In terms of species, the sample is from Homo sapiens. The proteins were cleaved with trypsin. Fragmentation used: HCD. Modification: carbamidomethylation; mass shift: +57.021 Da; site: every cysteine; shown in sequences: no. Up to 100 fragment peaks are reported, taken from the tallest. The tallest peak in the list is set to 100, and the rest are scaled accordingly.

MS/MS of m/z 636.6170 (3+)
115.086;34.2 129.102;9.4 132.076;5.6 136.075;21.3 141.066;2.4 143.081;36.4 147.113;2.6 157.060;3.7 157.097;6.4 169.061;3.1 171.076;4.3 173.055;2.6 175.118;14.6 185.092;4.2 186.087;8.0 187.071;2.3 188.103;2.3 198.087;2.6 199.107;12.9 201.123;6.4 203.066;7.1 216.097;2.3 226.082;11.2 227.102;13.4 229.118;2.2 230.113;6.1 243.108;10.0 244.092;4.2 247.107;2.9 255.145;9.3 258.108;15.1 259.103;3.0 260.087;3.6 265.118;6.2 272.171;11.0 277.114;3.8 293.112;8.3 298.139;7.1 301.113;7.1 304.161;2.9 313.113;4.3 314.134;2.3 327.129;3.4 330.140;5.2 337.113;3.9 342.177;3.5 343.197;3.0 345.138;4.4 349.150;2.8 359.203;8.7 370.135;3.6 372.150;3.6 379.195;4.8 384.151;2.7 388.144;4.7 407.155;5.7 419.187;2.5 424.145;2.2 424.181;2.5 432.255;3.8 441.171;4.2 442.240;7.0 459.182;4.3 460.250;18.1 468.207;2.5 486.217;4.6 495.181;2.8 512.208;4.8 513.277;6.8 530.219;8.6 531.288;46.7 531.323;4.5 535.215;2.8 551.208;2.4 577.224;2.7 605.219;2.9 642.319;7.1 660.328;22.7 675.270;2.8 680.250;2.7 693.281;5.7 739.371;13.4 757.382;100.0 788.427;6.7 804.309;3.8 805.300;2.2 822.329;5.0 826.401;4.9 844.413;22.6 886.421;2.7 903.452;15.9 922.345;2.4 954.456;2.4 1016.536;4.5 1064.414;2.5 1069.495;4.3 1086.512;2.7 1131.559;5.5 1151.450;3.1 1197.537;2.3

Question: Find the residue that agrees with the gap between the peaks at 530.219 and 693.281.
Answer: Gap of 163.062 observed, consistent with residue mass 163.063 for tyrosine (Y).

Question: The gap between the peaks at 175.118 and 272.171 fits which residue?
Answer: The step is 97.053; proline (P) has residue mass 97.053 and matches it.

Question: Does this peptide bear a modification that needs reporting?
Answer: No modifications to list.

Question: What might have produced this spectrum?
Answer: {"AASDGQYENQSPEATSPR": 0.99}

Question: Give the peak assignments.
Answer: 115.086 = a_2; 136.075 = imm. Y; 143.081 = b_2; 157.097 = int(SP-CO); 173.055 = int(DG); 175.118 = y_1; 185.092 = int(SP); 186.087 = int(GQ); 188.103 = int(QS-CO); 198.087 = int(QS-H2O); 199.107 = int(PE-CO); 203.066 = int(SD); 216.097 = int(QS); 226.082 = int(EN-H2O); 227.102 = int(PE); 230.113 = b_3; 243.108 = int(NQ); 244.092 = int(EN); 255.145 = y_2-NH3; 260.087 = int(SDG); 265.118 = int(YE-CO); 272.171 = y_2; 293.112 = int(YE); 298.139 = int(PEA); 301.113 = int(DGQ); 314.134 = int(SPE); 327.129 = b_4-H2O; 330.140 = int(NQS); 342.177 = y_3-NH3; 345.138 = b_4; 349.150 = int(GQY); 359.203 = y_3; 372.150 = int(ENQ); 379.195 = y_7++; 384.151 = b_5-H2O; 388.144 = int(SDGQ); 407.155 = int(YEN); 442.240 = y_4-H2O; 459.182 = int(ENQS); 460.250 = y_4; 486.217 = int(PEATS); 512.208 = b_6-H2O; 513.277 = y_5-H2O; 530.219 = b_6; 531.288 = y_5; 535.215 = int(QYEN); 642.319 = y_6-H2O; 660.328 = y_6; 675.270 = b_7-H2O; 693.281 = b_7; 739.371 = y_7-H2O; 757.382 = y_7; 804.309 = b_8-H2O; 805.300 = b_8-NH3; 822.329 = b_8; 826.401 = y_8-H2O; 844.413 = y_8; 954.456 = y_9-H2O; 1069.495 = y_10-NH3; 1086.512 = y_10; 1151.450 = b_11; 1197.537 = y_11-H2O

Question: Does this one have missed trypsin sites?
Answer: No site was missed.

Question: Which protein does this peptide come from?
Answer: Tensin-1 (TNS1, Q9HBL0), residues 1022 to 1039.